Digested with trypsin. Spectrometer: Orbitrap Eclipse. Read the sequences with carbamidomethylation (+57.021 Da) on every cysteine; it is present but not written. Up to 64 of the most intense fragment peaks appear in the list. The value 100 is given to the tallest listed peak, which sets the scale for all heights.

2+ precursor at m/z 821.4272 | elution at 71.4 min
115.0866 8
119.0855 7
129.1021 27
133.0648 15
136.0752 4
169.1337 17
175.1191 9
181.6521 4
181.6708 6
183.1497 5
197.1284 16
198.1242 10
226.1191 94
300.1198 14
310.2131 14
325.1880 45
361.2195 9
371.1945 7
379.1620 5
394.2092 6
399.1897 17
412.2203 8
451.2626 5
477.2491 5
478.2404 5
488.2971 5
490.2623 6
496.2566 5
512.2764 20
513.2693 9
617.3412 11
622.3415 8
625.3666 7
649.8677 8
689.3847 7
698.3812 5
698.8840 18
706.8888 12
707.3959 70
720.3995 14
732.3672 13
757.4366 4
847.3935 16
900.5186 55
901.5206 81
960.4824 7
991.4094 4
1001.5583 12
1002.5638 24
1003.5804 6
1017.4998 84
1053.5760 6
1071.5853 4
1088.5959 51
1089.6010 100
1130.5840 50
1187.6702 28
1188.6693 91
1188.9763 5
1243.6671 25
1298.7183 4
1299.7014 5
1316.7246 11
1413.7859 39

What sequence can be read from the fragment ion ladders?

The precursor appears at m/z 821.4272 with charge 2+; its neutral mass is 1640.840 Da.

The y-ion series, read from the C-terminus, with a start of 19.018 (water plus a proton):
y1 175.1191: +156.1013 = R
y(n) 488.2971: +313.1780 = an unassigned stretch
y(n) 617.3412: +129.0441 = E
y(n) 732.3672: +115.0260 = D
y(n) 847.3935: +115.0263 = D
y(n) 960.4824: +113.0889 = L/I
y(n) 1017.4998: +57.0174 = G
y(n) 1130.5840: +113.0842 = L/I
y(n) 1243.6671: +113.0831 = L/I
From the final y ion to the whole peptide (MH+): 398.18 = an unassigned stretch

For the b series, read from the N-terminus and start from a proton (1.007):
b(n) 300.1198: +299.1125 = an unassigned stretch
b(n) 399.1897: +99.0699 = V
b(n) 512.2764: +113.0867 = L/I
b(n) 625.3666: +113.0902 = L/I

The steps fix {299.1125}VLLGLDDE{313.1780}R, where a mass stands for residues that they leave open. L is written for L/I.

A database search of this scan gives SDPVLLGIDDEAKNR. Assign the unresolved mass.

SDP weighs 299.112, for the gap of 299.1125.
AKN weighs 313.175, for the gap of 313.1780.
The peptide's calculated mass is 1640.837 Da.

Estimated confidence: 99%
Peak labels:
175.1191 → y1 +R
488.2971 → y4 +AKN
617.3412 → y5 +E
732.3672 → y6 +D
847.3935 → y7 +D
960.4824 → y8 +I
1017.4998 → y9 +G
1130.5840 → y10 +L
1243.6671 → y11 +L
622.3415 → y11^2
720.3995 → y13^2 +PV
300.1198 → b3 +SDP
399.1897 → b4 +V
512.2764 → b5 +L
625.3666 → b6 +L
371.1945 → a4
310.2131 → int. PVL
Likely also present: KVPQVSTPTLVEVSR (2+), giving y3 361.2195, y4 490.2623, y8 900.5186, y10 1088.5959, y11 1187.6702